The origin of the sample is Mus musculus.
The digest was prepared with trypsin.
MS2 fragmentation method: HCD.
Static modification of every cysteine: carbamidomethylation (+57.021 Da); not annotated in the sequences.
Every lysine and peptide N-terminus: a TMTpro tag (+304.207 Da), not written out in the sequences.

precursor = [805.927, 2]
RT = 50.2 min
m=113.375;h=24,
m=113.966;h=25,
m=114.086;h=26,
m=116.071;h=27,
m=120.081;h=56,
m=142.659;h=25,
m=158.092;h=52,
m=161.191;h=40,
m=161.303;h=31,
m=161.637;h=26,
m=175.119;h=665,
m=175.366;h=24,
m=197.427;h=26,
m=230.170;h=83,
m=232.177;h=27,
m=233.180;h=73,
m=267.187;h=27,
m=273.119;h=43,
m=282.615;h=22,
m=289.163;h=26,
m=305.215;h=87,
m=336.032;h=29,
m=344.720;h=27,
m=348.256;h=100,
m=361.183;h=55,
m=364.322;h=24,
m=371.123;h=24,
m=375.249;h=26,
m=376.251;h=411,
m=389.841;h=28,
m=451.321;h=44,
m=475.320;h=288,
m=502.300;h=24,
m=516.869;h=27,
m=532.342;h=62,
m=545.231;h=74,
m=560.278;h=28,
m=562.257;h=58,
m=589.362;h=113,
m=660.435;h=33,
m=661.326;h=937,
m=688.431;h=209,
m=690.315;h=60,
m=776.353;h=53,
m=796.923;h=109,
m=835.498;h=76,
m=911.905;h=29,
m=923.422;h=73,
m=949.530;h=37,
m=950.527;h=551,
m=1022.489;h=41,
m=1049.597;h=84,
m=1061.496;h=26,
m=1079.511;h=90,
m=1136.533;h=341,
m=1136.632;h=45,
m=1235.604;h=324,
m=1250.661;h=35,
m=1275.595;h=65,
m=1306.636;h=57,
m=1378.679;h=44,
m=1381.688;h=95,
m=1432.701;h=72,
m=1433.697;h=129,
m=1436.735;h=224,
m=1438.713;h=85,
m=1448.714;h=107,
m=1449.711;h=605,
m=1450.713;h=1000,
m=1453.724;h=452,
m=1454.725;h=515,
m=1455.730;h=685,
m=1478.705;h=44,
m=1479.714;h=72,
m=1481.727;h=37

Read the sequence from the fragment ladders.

For precursor m/z 805.927 and charge 2+: neutral mass 1609.839 Da.

The y-ion series, read from the C-terminus, with a start of 19.018 (water plus a proton):
y1 175.119: +156.101 = R
y? 361.183: +186.064 = a mass that would fit W, or A + D, or E + G
y? 562.257: +201.074 = a mass that would fit N + S
y? 661.326: +99.069 = V
y? 776.353: +115.027 = D
y? 923.422: +147.069 = F
y? 1022.489: +99.067 = V
y? 1079.511: +57.022 = G
y? 1136.533: +57.022 = G
y? 1235.604: +99.071 = V
Whole peptide (MH+) minus the last y ion: 375.24 = A with the terminal +304.21

From a start of one proton (1.007), the b ions read from the N-terminal end:
b1 376.251: +375.244 = A with the terminal +304.21
b2 475.320: +99.069 = V
b3 532.342: +57.022 = G
b4 589.362: +57.020 = G
b5 688.431: +99.069 = V
b6 835.498: +147.067 = F
b7 950.527: +115.029 = D
b8 1049.597: +99.070 = V
b9 1136.632: +87.035 = S
b10 1250.661: +114.029 = N
b? 1436.735: +186.074 = a mass that would fit W, or A + D, or E + G
From the last b ion to the whole peptide (MH+, less water): 156.10 = R

These steps get as far as AVGGVFDVSN<186.074>R, leaving the gaps open.

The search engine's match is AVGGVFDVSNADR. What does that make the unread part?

AD accounts for the 186.074 gap (calc. 186.064).
Its calculated mass is 1609.838 Da, and the precursor gives 1609.839.

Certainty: very high
Assignments: y6 at 661.326, y1 at 175.119, b7 at 950.527, b1 at 376.251, y11 at 1136.533, y12 at 1235.604, b2 at 475.320, b12 at 1436.735, b5 at 688.431, b4 at 589.362, parent-H2O^2 at 796.923, a1 at 348.256, y10 at 1079.511, intact tag at 305.215, b8 at 1049.597, b6 at 835.498, y5-NH3 at 545.231, y8 at 923.422, b3 at 532.342, y5 at 562.257, immonium F at 120.081, y3 at 361.183, y7 at 776.353, y1-NH3 at 158.092, b9 at 1136.632, y2-NH3 at 273.119, y9 at 1022.489, b10 at 1250.661, a5 at 660.435, y10-H2O at 1061.496